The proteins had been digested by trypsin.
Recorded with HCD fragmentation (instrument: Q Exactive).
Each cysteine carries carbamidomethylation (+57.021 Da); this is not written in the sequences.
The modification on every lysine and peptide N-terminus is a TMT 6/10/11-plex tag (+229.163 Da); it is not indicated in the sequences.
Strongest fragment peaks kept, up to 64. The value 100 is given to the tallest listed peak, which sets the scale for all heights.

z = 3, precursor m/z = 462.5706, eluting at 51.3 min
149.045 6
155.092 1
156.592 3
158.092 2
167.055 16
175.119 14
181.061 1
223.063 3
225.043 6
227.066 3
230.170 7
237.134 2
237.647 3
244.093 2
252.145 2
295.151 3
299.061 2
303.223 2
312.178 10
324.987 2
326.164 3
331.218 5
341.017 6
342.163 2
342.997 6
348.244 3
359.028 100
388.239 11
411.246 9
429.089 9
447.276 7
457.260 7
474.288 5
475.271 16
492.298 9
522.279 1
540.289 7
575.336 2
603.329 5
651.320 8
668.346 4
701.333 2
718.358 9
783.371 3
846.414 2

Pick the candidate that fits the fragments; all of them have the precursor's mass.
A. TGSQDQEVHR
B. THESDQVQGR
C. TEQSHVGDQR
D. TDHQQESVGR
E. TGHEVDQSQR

Choose A, TGSQDQEVHR. Ion types: b and y; matched: 13 for A, 2 for B, 2 for C, 2 for D and 3 for E.

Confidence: very high, 99%
Ion assignments:
175.119  y1
312.178  y2
156.592  y2 2+
411.246  y3
540.289  y4
668.346  y5
783.371  y6
331.218  b1
388.239  b2
475.271  b3
603.329  b4
718.358  b5
846.414  b6
158.092  y1-NH3
295.151  y2-NH3
522.279  y4-H2O
651.320  y5-NH3
326.164  y5-NH3 2+
457.260  b3-H2O
701.333  b5-NH3
303.223  a1
447.276  a3
575.336  a4
237.134  internal VH
244.093  internal QD
230.170  cleaved tag